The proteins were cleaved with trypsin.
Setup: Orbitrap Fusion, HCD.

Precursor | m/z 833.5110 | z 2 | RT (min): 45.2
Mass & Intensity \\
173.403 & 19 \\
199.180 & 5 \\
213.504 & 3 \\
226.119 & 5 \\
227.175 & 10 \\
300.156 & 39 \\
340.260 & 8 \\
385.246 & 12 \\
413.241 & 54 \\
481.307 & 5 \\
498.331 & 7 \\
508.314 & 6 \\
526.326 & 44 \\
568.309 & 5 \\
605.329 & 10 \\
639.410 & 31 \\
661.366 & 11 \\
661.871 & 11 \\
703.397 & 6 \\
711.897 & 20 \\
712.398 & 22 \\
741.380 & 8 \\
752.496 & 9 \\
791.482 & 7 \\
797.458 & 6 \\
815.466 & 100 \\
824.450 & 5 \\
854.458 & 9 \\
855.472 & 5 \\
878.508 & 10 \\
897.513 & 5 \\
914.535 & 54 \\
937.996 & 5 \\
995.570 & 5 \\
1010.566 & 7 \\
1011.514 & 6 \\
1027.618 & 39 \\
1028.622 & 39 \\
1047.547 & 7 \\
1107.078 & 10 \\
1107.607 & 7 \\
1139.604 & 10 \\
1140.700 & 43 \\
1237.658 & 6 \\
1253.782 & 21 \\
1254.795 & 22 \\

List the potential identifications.
ADIIILIVPLTQQTK, 0.99

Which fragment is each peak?
- 199.180: int II-CO
- 227.175: int II
- 300.156: b3+
- 340.260: int III
- 385.246: a4+
- 413.241: b4+
- 498.331: a5+
- 508.314: b5-H2O+
- 526.326: b5+
- 568.309: int PLTQQ
- 605.329: y5+
- 639.410: b6+
- 752.496: b7+
- 797.458: y7-H2O+
- 815.466: y7+
- 897.513: y8-NH3+
- 914.535: y8+
- 1027.618: y9+
- 1028.622: y9+ 13C
- 1140.700: y10+
- 1253.782: y11+
- 1254.795: y11+ 13C

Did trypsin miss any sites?
Count: 0.

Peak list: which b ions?
b3, b4, b5, b6 and b7.